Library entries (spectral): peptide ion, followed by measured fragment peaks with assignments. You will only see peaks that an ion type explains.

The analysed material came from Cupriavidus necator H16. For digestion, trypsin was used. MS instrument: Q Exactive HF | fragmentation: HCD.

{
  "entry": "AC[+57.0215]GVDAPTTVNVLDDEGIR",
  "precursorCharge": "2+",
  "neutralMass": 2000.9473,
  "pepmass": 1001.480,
  "mzs": [175.119, 204.080, 218.059, 232.075, 272.124, 289.096, 317.128, 343.163, 345.224, 360.169, 388.164, 432.154, 474.267, 475.197, 485.181, 503.192, 513.266, 546.234, 556.218, 574.229, 589.294, 612.337, 704.321, 714.870, 750.390, 817.404, 855.361, 873.375, 916.474, 954.431, 1013.494, 1030.516, 1129.585, 1230.632, 1331.681, 1410.724, 1411.721, 1428.733, 1499.770, 1597.781, 1614.797, 1770.884],
  "intensities": [41, 29, 25, 157, 36, 206, 81, 31, 54, 130, 62, 77, 102, 17, 89, 107, 14, 86, 49, 115, 105, 16, 88, 88, 27, 145, 14, 16, 57, 23, 17, 274, 106, 95, 70, 38, 46, 999, 167, 17, 254, 38],
  "assignment": ["y1", "a2", "internal C[+57.0215]G", "b2", "internal GVD", "b3", "internal C[+57.0215]GV", "internal GVDA", "y3", "a4", "b4", "internal C[+57.0215]GVD", "y4", "a5", "b5-H2O", "b5", "internal PTTVN", "a6", "b6-H2O", "b6", "y5", "internal PTTVNV", "y6", "y13^2+", "y14^2+", "y7", "b9-H2O", "b9", "y8", "b10-H2O", "y9-NH3", "y9", "y10", "y11", "y12", "y13-H2O", "y13-H2O isotope", "y13", "y14", "y15-NH3", "y15", "y17"]
}
P(correct): 0.99

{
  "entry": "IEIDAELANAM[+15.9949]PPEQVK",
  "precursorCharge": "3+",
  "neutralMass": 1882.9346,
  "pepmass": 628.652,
  "mzs": [130.086, 147.113, 158.092, 159.076, 186.087, 187.071, 201.087, 215.139, 219.080, 229.118, 243.134, 258.108, 300.156, 316.114, 349.198, 355.160, 422.715, 429.198, 452.215, 454.230, 471.244, 542.281, 551.283, 600.335, 671.324, 679.376, 697.388, 755.867, 780.427, 784.408, 844.422, 855.445, 915.452, 969.487, 1029.500, 1040.534, 1100.535],
  "intensities": [40, 50, 30, 33, 51, 43, 29, 245, 32, 28, 332, 27, 45, 60, 167, 26, 32, 118, 41, 26, 28, 44, 53, 148, 170, 47, 999, 31, 39, 84, 115, 48, 47, 30, 49, 27, 34],
  "assignment": ["y1-NH3", "y1", "internal AN-CO", "internal DA-CO", "internal AN", "internal DA", "internal AE", "a2", "internal AM[+15.9949]", "internal ID", "b2", "internal EQ", "internal IDA", "internal DAE", "y6^2+", "internal PEQ", "y7^2+", "internal EIDA", "internal PPEQ", "internal PEQV", "b4", "b5", "internal PPEQV", "y5", "b6", "y6-H2O", "y6", "y14-H2O^2+", "y7-CH4SO", "b7", "y7", "b8", "y8", "b9", "y9", "b10", "y10"]
}
P(correct): 0.99

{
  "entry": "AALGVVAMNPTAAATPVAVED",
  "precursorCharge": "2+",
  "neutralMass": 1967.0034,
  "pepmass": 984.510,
  "mzs": [143.118, 169.134, 171.113, 197.129, 201.123, 229.118, 245.077, 256.166, 263.087, 268.166, 298.176, 300.155, 313.187, 341.219, 362.156, 367.234, 369.214, 384.261, 412.220, 412.255, 433.193, 483.330, 496.277, 511.324, 513.267, 582.362, 629.314, 713.403, 730.362, 810.421, 827.448, 1096.582, 1141.575, 1167.620, 1238.657, 1321.695, 1322.693, 1339.705],
  "intensities": [121, 346, 195, 500, 138, 335, 677, 77, 327, 999, 125, 114, 206, 84, 141, 459, 176, 250, 70, 543, 131, 106, 239, 354, 136, 352, 853, 221, 179, 133, 253, 130, 86, 115, 112, 128, 140, 177],
  "assignment": ["internal LG-CO", "internal PV-CO", "internal LG", "internal PV", "internal VE-CO", "internal VE", "y2-H2O", "b3", "y2", "internal PVA", "internal TPV", "internal AVE", "b4", "internal ALGV", "y3", "internal PVAV", "internal ATPV", "a5", "internal PTAAA", "b5", "y4", "a6", "internal PVAVE", "b6", "internal PTAAAT", "b7", "y6", "b8", "y7", "b9-NH3", "b9", "b12", "y12", "b13", "b14", "b15-H2O", "b15-H2O isotope", "b15"]
}
P(correct): 0.99

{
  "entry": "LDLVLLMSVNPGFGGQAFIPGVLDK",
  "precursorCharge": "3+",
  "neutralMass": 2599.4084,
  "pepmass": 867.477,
  "mzs": [185.165, 187.108, 201.123, 212.103, 213.160, 227.175, 229.118, 243.109, 254.150, 262.140, 269.124, 302.150, 326.243, 328.186, 342.202, 359.172, 367.234, 375.224, 413.276, 416.193, 441.271, 482.261, 526.359, 531.314, 536.346, 544.251, 554.355, 610.357, 628.366, 639.443, 667.438, 741.450, 751.903, 798.480, 808.924, 888.518, 959.557, 966.575, 1087.616, 1144.636, 1201.658, 1348.728, 1405.749, 1502.801],
  "intensities": [38, 41, 28, 32, 56, 29, 78, 29, 78, 69, 30, 30, 50, 94, 253, 24, 50, 133, 61, 38, 234, 118, 49, 35, 30, 98, 207, 64, 999, 28, 114, 162, 229, 63, 24, 226, 177, 29, 32, 59, 159, 33, 34, 98],
  "assignment": ["internal LV-CO", "internal SV", "a2", "internal NP", "internal LV", "internal LL", "b2", "internal GGQ", "internal PGV", "y2", "internal NPG", "internal PGF", "internal LVL", "internal DLV", "b3", "internal PGFG", "internal IPGV", "y3", "a4", "internal NPGF", "b4", "internal PGVLD", "a5", "y5", "b5-H2O", "internal PGFGGQ", "b5", "y6-H2O", "y6", "a6", "b6", "y7", "y15^2+", "b7", "y16^2+", "y8", "y9", "b9-H2O", "y10", "y11", "y12", "y13", "y14", "y15"]
}
P(correct): 0.99

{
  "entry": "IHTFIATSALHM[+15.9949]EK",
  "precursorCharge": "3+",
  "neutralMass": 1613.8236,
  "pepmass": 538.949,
  "mzs": [120.081, 129.102, 130.086, 147.113, 185.128, 221.129, 223.156, 233.165, 239.114, 249.123, 251.150, 261.160, 280.629, 334.187, 337.170, 352.198, 359.193, 362.207, 416.205, 423.191, 466.730, 481.257, 499.266, 501.253, 501.589, 558.791, 560.250, 594.339, 609.336, 612.351, 665.381, 673.334, 680.373, 682.847, 744.372, 767.406, 831.403, 868.452, 924.494, 932.451, 939.489, 1003.488, 1052.576, 1116.573],
  "intensities": [183, 197, 128, 206, 70, 402, 261, 187, 148, 466, 999, 90, 138, 71, 138, 127, 77, 133, 107, 250, 92, 137, 179, 156, 174, 72, 532, 103, 117, 191, 97, 256, 113, 98, 206, 211, 343, 181, 90, 280, 157, 304, 74, 116],
  "assignment": ["F immonium", "y1-H2O", "y1-NH3", "y1", "internal IA", "internal TF-CO", "a2", "internal FI-CO", "internal HT", "internal TF", "b2", "internal FI", "y4^2+", "b3-H2O", "y5^2+", "b3", "y3-CH4SO", "internal TFI", "y7^2+", "y3", "y8^2+", "b4-H2O", "b4", "y13^3+", "y13^3+ isotope", "y10^2+", "y4", "b5-H2O", "y5-CH4SO", "b5", "b6-H2O", "y5", "y6-CH4SO", "y12^2+", "y6", "y7-CH4SO", "y7", "y8-CH4SO", "b9-H2O", "y8", "y9-CH4SO", "y9", "y10-CH4SO", "y10"]
}
P(correct): 0.99